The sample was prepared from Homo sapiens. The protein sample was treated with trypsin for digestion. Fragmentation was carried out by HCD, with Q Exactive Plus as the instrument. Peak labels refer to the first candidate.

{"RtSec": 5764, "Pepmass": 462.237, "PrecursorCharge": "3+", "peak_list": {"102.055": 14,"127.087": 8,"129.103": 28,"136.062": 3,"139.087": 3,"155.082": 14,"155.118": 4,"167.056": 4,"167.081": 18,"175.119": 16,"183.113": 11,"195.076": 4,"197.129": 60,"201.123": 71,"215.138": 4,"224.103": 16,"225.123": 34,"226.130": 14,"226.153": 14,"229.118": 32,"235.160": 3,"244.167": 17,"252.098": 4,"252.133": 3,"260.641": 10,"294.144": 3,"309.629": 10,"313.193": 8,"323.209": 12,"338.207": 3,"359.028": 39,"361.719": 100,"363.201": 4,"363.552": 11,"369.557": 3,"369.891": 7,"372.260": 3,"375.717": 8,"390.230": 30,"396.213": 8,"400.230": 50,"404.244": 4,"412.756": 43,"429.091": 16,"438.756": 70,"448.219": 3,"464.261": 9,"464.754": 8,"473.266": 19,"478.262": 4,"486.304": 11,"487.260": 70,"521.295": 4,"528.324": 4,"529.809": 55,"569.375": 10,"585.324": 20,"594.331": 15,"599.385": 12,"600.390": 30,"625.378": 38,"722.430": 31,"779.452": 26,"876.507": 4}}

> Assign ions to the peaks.
| m/z | ion |
|---|---|
| 175.119 | y1 +R |
| 400.230 | y4 +PAG |
| 528.324 | y5 +K |
| 625.378 | y6 +P |
| 313.193 | y6^2+ |
| 722.430 | y7 +P |
| 361.719 | y7^2+ |
| 779.452 | y8 +G |
| 390.230 | y8^2+ |
| 876.507 | y9 +P |
| 438.756 | y9^2+ |
| 229.118 | b2 +VE |
| 473.266 | y10-H3PO4^2+ |
| 529.809 | y11-H3PO4^2+ |
| 594.331 | y12-H3PO4^2+ |
| 201.123 | a2 |
| 127.087 | internal PG-CO |
| 155.082 | internal PG |
| 226.153 | internal PK |
| 252.133 | internal PGP |
| 323.209 | internal PPK |
| 102.055 | immonium E |

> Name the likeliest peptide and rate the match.
VELS[Phospho]PGPPKPAGR
Assignment confidence: secure, 99%
Runners-up: -

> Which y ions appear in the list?
y1, y4, y5, y6, y7, y8 and y9.

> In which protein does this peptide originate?
Pseudouridylate synthase RPUSD2 (RPUSD2, Q8IZ73), residues 65 to 77.